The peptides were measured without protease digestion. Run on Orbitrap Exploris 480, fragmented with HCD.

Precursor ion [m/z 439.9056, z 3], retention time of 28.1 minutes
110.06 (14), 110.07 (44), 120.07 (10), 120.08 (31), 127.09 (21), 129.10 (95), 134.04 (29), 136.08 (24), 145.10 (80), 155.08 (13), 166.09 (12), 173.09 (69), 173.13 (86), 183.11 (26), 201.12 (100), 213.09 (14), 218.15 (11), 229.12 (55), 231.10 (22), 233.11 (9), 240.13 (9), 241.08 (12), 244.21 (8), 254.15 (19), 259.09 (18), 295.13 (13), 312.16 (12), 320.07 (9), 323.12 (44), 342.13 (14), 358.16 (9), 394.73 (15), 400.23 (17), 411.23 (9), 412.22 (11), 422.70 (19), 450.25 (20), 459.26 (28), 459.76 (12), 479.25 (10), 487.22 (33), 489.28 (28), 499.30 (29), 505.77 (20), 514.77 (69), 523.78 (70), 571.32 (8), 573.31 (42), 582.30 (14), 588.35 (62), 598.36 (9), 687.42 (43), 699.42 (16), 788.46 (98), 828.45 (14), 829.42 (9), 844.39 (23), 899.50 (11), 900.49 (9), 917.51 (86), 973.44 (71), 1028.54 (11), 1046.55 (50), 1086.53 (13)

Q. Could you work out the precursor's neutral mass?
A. M = (m/z − 1.00728) × 3 = 1316.695 Da.

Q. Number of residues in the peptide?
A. 12 residues long.

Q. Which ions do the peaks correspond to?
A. 218.15 (y_2 +KA); 489.28 (y_4 +RD); 588.35 (y_5 +V); 687.42 (y_6 +V); 788.46 (y_7 +T); 394.73 (y_7++); 917.51 (y_8 +E); 1046.55 (y_9 +E); 523.78 (y_9++); 573.31 (y_10++ +V); 173.09 (b_2 +AT); 829.42 (b_8); 201.12 (y_2-NH3); 571.32 (y_5-NH3); 899.50 (y_8-H2O); 450.25 (y_8-H2O++); 1028.54 (y_9-H2O); 514.77 (y_9-H2O++); 155.08 (b_2-H2O); 254.15 (b_3-H2O); 145.10 (a_2); 213.09 (ET-H2O internal); 229.12 (VE internal); 231.10 (ET internal); 241.08 (EE-H2O internal); 259.09 (EE internal); 358.16 (VEE internal); 400.23 (RDK internal); 499.30 (VRDK internal)

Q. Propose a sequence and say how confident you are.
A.
- ATVEETVVRDKA (prob. 99%)